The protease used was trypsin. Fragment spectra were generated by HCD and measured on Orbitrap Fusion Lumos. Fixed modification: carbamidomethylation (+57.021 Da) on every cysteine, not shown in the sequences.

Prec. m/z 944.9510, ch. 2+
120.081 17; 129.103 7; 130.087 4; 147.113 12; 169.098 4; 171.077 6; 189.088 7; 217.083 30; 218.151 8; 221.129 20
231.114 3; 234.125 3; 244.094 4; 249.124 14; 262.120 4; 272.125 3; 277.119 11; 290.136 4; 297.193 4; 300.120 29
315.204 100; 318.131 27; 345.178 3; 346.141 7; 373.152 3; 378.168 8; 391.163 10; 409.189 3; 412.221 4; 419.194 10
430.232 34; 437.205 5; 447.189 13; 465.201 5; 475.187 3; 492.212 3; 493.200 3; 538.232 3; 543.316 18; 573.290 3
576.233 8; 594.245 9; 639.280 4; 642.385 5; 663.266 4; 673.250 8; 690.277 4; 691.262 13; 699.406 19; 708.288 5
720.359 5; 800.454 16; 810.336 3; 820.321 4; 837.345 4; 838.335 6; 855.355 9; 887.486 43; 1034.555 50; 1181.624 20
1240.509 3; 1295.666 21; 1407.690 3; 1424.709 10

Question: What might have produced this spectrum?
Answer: TDTFENFFSTGVIDPAK
Confidence in the match: 0.99

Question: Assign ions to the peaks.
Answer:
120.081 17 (imm F); 129.103 7 (y1-H2O); 130.087 4 (y1-NH3); 147.113 12 (y1); 169.098 4 (int(PA)); 171.077 6 (unknown); 189.088 7 (a2); 217.083 30 (b2); 218.151 8 (y2); 221.129 20 (int(TF-CO))
231.114 3 (int(TF-H2O)); 234.125 3 (int(NF-CO)); 244.094 4 (int(EN)); 249.124 14 (int(TF)); 262.120 4 (int(NF)); 272.125 3 (unknown); 277.119 11 (int(FE)); 290.136 4 (a3); 297.193 4 (y3-H2O); 300.120 29 (b3-H2O)
315.204 100 (y3); 318.131 27 (b3); 345.178 3 (int(STGV)); 346.141 7 (unknown); 373.152 3 (int(FEN-H2O)); 378.168 8 (int(TFE)); 391.163 10 (int(FEN)); 409.189 3 (int(NFF)); 412.221 4 (y4-H2O); 419.194 10 (unknown)
430.232 34 (y4); 437.205 5 (a4); 447.189 13 (b4-H2O); 465.201 5 (b4); 475.187 3 (unknown); 492.212 3 (int(TFEN)); 493.200 3 (unknown); 538.232 3 (int(FENF)); 543.316 18 (y5); 573.290 3 (unknown)
576.233 8 (b5-H2O); 594.245 9 (b5); 639.280 4 (unknown); 642.385 5 (y6); 663.266 4 (unknown); 673.250 8 (unknown); 690.277 4 (b6-H2O); 691.262 13 (b6-NH3); 699.406 19 (y7); 708.288 5 (b6)
720.359 5 (unknown); 800.454 16 (y8); 810.336 3 (unknown); 820.321 4 (unknown); 837.345 4 (b7-H2O); 838.335 6 (b7-NH3); 855.355 9 (b7); 887.486 43 (y9); 1034.555 50 (y10); 1181.624 20 (y11)
1240.509 3 (unknown); 1295.666 21 (y12); 1407.690 3 (y13-NH3); 1424.709 10 (y13)

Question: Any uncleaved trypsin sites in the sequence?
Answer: It has none.